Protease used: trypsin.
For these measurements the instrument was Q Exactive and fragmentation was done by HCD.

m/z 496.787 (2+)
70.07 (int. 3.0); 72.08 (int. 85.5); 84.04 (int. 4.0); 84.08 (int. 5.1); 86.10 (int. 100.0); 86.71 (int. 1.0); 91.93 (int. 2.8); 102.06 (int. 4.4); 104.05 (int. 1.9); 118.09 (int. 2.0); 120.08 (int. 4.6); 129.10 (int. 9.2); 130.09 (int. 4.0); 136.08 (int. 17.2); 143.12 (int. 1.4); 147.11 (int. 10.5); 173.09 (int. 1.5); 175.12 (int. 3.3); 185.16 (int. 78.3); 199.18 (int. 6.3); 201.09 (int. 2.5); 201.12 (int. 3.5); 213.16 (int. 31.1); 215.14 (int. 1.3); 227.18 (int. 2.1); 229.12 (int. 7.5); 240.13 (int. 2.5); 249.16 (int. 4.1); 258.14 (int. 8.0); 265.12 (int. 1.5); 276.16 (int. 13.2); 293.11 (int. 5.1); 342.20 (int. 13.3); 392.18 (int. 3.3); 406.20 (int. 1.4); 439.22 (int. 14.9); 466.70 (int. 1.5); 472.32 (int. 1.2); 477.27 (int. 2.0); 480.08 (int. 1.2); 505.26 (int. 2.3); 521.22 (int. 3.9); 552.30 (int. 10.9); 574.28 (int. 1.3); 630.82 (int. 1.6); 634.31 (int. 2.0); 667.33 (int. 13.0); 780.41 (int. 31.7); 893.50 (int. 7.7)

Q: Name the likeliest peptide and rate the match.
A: VLLDIYEK
Probability: 99%
Also possible: none in contention

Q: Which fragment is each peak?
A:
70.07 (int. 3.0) ?; 72.08 (int. 85.5) immonium V; 84.04 (int. 4.0) immonium E-H2O; 84.08 (int. 5.1) immonium K-NH3; 86.10 (int. 100.0) immonium L/I; 86.71 (int. 1.0) ?; 91.93 (int. 2.8) ?; 102.06 (int. 4.4) immonium E; 104.05 (int. 1.9) ?; 118.09 (int. 2.0) ?; 120.08 (int. 4.6) ?; 129.10 (int. 9.2) y1-H2O; 130.09 (int. 4.0) y1-NH3; 136.08 (int. 17.2) immonium Y; 143.12 (int. 1.4) ?; 147.11 (int. 10.5) y1; 173.09 (int. 1.5) ?; 175.12 (int. 3.3) ?; 185.16 (int. 78.3) a2; 199.18 (int. 6.3) int. LL-CO; 201.09 (int. 2.5) ?; 201.12 (int. 3.5) int. LD-CO; 213.16 (int. 31.1) b2; 215.14 (int. 1.3) ?; 227.18 (int. 2.1) int. LL; 229.12 (int. 7.5) int. LD; 240.13 (int. 2.5) ?; 249.16 (int. 4.1) ?; 258.14 (int. 8.0) y2-H2O; 265.12 (int. 1.5) int. YE-CO; 276.16 (int. 13.2) y2; 293.11 (int. 5.1) int. YE; 342.20 (int. 13.3) int. LLD; 392.18 (int. 3.3) int. DIY; 406.20 (int. 1.4) int. IYE; 439.22 (int. 14.9) y3; 466.70 (int. 1.5) ?; 472.32 (int. 1.2) ?; 477.27 (int. 2.0) ?; 480.08 (int. 1.2) ?; 505.26 (int. 2.3) int. LDIY; 521.22 (int. 3.9) int. DIYE; 552.30 (int. 10.9) y4; 574.28 (int. 1.3) ?; 630.82 (int. 1.6) ?; 634.31 (int. 2.0) ?; 667.33 (int. 13.0) y5; 780.41 (int. 31.7) y6; 893.50 (int. 7.7) y7

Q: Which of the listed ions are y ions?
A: y1, y2, y3, y4, y5, y6 and y7.

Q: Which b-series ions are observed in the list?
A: b2.

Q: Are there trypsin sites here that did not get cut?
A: No missed cleavages.